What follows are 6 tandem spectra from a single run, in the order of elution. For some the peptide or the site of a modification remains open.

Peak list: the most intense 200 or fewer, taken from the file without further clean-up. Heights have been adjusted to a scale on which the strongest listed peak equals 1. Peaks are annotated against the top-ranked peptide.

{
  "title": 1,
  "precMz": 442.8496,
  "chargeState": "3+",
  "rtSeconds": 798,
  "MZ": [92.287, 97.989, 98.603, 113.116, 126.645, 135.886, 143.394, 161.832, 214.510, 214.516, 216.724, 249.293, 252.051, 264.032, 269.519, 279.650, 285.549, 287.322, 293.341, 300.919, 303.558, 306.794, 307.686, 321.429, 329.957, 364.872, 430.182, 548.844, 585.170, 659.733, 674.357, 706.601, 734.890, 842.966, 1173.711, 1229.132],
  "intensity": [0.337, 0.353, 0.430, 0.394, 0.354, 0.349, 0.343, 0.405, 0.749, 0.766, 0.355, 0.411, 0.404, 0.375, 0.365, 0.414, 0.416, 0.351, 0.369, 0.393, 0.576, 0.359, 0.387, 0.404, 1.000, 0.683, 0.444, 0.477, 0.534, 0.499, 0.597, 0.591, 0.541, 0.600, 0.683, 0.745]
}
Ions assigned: none
Top hit: not identified

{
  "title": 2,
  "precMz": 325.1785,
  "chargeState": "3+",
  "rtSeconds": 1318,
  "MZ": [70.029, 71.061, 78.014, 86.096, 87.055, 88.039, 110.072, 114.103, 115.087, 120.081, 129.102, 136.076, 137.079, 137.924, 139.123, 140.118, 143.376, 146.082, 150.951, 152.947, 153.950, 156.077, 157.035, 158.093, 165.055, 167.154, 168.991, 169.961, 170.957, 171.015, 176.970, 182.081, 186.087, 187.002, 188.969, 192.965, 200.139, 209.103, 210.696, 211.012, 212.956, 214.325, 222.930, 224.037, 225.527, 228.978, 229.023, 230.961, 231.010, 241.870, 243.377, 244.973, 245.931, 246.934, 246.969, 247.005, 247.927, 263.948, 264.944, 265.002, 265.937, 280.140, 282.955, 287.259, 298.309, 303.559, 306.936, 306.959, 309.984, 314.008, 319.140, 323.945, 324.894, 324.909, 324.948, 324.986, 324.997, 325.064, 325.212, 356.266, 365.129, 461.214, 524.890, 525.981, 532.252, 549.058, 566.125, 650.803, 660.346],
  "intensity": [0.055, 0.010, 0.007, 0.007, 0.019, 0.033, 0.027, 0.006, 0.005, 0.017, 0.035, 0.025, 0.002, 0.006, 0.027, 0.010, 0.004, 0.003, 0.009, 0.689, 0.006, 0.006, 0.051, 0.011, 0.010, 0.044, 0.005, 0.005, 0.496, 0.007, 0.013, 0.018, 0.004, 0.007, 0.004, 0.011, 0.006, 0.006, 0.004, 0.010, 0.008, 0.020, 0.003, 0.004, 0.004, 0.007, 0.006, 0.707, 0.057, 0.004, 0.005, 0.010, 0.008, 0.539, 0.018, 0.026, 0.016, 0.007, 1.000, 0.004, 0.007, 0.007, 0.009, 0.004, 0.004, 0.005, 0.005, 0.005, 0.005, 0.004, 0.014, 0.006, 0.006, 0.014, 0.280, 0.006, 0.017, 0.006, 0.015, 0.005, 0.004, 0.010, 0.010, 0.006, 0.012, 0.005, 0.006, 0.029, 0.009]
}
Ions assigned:
| m/z | ion |
|---|---|
| 182.08 | y1 +Y |
| 319.14 | y2 +H |
| 461.21 | y4 +AA |
| 532.25 | y5 +A |
| 660.35 | y6 +K |
| 186.09 | b2 +NA |
| 87.06 | a1 |
| 158.09 | a2 |
| 110.07 | H immonium |
| 136.08 | Y immonium |
| 137.08 | Y immonium iso1 |
Top hit: NAKKAAAHY
Estimated probability: 0.75

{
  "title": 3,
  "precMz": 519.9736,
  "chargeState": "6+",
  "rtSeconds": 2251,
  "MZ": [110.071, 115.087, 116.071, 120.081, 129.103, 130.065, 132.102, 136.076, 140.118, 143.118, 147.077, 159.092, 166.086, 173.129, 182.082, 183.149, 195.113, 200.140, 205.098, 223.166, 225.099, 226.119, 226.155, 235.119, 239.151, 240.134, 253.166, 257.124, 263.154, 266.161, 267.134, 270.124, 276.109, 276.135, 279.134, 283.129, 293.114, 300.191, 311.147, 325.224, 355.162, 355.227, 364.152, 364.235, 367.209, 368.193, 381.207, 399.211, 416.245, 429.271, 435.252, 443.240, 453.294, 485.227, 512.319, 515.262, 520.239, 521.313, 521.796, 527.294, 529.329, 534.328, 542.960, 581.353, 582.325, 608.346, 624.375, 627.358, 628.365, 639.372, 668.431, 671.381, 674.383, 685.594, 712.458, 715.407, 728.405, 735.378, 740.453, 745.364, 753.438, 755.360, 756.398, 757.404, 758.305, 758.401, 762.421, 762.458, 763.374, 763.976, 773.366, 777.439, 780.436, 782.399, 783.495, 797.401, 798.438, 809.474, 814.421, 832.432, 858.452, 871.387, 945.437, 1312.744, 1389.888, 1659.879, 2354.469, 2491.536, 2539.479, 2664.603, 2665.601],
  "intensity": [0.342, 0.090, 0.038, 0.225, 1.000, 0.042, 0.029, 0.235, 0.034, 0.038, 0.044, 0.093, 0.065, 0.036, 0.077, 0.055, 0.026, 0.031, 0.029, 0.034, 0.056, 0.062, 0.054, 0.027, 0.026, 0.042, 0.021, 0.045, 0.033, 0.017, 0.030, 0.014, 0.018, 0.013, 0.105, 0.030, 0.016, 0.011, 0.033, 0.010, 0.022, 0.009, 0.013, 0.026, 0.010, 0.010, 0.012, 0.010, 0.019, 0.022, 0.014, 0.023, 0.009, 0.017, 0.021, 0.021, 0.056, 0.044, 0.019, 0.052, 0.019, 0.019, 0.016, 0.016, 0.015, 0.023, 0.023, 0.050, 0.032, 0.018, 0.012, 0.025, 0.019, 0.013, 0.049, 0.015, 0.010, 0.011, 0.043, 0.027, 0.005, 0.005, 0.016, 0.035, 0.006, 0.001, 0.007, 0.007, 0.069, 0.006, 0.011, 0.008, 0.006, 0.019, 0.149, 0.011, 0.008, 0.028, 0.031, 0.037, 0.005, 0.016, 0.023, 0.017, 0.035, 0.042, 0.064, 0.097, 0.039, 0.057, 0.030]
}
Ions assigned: none
Top hit: unassigned

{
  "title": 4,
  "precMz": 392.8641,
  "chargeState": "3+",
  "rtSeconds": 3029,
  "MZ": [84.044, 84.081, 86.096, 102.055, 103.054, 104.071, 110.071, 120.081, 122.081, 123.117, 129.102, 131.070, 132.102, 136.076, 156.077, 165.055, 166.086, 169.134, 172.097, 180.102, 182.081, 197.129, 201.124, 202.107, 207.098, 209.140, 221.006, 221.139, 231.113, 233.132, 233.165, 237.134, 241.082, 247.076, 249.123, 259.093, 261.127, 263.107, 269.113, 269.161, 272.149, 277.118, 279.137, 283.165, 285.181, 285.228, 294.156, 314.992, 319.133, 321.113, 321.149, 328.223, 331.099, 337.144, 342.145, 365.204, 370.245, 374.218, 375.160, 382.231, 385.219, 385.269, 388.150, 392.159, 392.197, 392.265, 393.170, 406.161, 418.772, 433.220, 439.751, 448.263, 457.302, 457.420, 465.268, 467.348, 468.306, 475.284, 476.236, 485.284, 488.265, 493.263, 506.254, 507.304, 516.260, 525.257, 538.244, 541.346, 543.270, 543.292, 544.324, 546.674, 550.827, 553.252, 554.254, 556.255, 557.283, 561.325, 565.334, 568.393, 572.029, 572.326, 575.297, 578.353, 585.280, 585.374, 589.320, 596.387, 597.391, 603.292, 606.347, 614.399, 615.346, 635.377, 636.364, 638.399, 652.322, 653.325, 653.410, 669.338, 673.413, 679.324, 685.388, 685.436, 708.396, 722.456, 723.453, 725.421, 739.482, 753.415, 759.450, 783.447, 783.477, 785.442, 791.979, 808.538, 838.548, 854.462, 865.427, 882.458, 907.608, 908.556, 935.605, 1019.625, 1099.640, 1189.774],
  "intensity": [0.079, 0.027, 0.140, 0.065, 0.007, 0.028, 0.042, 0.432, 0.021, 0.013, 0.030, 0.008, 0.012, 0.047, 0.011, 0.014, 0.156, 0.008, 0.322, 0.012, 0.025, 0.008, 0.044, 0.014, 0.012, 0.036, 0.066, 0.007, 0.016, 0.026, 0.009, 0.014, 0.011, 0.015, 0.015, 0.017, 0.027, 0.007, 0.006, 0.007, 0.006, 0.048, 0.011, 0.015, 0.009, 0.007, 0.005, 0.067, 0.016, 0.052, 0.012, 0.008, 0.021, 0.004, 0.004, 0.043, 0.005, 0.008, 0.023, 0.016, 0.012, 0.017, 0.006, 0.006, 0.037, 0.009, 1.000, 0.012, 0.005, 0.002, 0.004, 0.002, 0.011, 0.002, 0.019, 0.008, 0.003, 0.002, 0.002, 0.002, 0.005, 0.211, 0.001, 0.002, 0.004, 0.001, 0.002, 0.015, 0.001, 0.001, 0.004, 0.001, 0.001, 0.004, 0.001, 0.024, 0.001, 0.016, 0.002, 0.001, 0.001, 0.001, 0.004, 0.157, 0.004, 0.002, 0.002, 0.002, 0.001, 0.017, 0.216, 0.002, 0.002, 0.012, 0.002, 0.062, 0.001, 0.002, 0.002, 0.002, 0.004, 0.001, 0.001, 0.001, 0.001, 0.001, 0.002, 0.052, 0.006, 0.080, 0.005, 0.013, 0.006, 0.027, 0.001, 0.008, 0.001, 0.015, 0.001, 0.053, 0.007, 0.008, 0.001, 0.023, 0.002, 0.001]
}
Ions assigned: none
Top hit: no confident match

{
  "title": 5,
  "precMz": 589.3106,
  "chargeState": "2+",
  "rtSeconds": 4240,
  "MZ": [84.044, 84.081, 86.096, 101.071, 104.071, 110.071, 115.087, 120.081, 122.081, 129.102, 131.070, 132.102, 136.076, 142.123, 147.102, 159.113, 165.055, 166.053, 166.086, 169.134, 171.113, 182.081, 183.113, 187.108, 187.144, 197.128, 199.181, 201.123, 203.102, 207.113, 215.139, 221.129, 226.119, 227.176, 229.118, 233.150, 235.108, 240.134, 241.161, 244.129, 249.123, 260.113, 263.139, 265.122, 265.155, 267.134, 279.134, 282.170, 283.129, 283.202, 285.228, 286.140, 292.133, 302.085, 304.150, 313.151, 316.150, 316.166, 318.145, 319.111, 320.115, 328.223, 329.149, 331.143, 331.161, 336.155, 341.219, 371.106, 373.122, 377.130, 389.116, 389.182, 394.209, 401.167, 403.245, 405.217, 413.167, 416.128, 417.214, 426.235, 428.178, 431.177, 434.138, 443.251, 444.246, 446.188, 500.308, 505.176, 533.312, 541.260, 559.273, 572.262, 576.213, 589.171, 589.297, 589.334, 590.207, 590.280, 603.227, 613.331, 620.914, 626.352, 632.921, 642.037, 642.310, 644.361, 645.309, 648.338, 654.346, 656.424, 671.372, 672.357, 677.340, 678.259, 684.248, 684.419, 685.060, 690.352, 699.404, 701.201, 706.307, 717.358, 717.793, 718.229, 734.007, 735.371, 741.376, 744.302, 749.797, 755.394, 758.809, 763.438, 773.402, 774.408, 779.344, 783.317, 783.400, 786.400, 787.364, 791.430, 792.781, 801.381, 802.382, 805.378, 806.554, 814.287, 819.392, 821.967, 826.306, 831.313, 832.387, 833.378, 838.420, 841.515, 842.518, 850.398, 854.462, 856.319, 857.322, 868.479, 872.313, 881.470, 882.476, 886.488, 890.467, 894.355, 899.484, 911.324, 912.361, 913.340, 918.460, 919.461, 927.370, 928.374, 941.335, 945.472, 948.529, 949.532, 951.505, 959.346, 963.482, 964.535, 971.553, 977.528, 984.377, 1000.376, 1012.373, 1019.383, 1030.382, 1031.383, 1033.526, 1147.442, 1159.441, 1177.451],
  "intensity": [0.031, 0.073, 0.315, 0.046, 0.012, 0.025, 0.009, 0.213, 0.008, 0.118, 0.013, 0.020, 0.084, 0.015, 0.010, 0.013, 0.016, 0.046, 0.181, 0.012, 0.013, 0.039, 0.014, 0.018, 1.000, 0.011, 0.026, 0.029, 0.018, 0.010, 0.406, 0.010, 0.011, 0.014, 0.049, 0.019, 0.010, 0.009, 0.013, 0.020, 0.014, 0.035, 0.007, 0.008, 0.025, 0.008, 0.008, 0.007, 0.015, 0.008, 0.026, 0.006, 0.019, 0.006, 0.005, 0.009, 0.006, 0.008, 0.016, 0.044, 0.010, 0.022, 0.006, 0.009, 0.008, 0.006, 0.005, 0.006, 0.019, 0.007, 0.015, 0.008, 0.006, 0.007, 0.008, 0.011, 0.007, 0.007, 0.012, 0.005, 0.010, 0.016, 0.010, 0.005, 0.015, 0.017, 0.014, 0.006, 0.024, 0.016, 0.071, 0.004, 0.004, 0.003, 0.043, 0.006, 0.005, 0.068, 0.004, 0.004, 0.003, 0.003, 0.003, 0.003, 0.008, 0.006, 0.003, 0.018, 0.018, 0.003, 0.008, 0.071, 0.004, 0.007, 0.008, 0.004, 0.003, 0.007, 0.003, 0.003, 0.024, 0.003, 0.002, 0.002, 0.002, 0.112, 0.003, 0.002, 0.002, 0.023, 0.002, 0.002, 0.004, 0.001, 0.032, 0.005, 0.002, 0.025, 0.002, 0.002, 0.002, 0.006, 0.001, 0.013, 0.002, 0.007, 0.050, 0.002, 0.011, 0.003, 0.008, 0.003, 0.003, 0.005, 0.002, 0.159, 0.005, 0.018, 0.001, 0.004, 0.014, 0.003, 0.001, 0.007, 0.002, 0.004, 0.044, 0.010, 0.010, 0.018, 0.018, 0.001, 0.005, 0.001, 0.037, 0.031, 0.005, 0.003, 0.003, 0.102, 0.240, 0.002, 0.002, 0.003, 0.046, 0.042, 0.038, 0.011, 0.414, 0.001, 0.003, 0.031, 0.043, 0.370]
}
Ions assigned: none
Top hit: none found

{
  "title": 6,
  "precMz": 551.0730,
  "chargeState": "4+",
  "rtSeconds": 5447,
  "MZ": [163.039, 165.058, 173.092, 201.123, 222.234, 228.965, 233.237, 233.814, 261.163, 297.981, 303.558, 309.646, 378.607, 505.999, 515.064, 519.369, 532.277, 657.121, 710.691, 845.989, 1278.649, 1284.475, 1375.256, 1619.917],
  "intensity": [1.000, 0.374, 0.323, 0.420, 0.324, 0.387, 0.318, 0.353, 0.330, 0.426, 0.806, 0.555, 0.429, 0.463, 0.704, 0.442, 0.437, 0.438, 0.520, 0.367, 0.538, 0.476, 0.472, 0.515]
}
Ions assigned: none
Top hit: no peptide assigned

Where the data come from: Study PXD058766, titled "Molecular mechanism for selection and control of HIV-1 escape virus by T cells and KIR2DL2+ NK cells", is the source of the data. The study's record names Homo sapiens and Human immunodeficiency virus 1. The study examines how HLA-C*12:02-restricted CD8+ T cells select an HIV-1 Pol escape mutant (PolV472A) and how KIR2DL2+ NK cells recognise cells infected with it. HLA class I immunopeptidomes were profiled from CD4.221-C*12:02 cells infected with wild-type NL4-3 or the PolV472A mutant virus, each sample split into odd and even HPLC fraction pools. Experimental condition: strain: CD4.221-C*12:02; material: B lymphoblastoid cells; treatment: HIV-1 NL4-3 PolV472A infection; genotype: virus Pol V472A mutant; time: 3 days post infection; extract: HLA class I peptides (W6/32 immunoprecipitation); fraction: even fraction pool. There was no protease digestion in this experiment. MS/MS acquired on Q Exactive HF.